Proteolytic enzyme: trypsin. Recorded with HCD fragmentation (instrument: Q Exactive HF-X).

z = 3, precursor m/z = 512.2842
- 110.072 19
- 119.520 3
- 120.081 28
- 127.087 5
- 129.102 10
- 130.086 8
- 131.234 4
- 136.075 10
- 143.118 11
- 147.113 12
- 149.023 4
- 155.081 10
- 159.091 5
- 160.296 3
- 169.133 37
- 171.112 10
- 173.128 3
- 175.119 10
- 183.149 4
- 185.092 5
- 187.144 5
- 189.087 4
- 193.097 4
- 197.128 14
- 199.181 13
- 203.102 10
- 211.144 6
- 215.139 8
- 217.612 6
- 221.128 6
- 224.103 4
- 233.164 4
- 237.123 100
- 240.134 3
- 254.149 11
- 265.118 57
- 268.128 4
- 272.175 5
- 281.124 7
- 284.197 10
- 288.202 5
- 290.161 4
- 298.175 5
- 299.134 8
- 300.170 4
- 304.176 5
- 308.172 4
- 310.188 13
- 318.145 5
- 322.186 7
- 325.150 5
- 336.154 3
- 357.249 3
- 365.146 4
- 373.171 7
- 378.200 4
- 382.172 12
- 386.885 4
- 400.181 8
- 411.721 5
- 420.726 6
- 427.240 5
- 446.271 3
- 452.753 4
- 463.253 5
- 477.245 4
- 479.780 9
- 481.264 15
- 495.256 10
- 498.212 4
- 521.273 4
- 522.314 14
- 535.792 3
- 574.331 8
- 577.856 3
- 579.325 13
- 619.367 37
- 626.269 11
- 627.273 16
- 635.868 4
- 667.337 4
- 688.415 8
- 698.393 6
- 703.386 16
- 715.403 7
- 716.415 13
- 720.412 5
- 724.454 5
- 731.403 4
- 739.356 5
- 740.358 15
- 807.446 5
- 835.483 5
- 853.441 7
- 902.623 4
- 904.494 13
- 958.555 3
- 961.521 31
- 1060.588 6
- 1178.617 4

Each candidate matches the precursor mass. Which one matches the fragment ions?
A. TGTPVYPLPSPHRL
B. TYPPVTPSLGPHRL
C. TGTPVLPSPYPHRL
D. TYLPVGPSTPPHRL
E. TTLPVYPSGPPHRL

Which one? D, TYLPVGPSTPPHRL.

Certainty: 99%
Interpreted peaks:
- a2, 237.12
- b2, 265.12
- int. PV-CO, 169.13
- y5, 619.37
- y9, 961.52
- immonium H, 110.07
- y6-NH3, 703.39
- y9++, 481.26
- y4, 522.31
- int. PV, 197.13
- y8, 904.49
- y5++, 310.19
- y11++, 579.33
- int. PVG, 254.15
- immonium Y, 136.08
- int. GP, 155.08
- int. LP, 211.14
- y10, 1060.59
- int. GP-CO, 127.09
- y7, 807.45
- int. PS, 185.09
- y6, 720.41
- y2, 288.20
- int. ST, 189.09
- y8++, 452.75
- b3, 378.20
- int. LP-CO, 183.15
- y12++, 635.87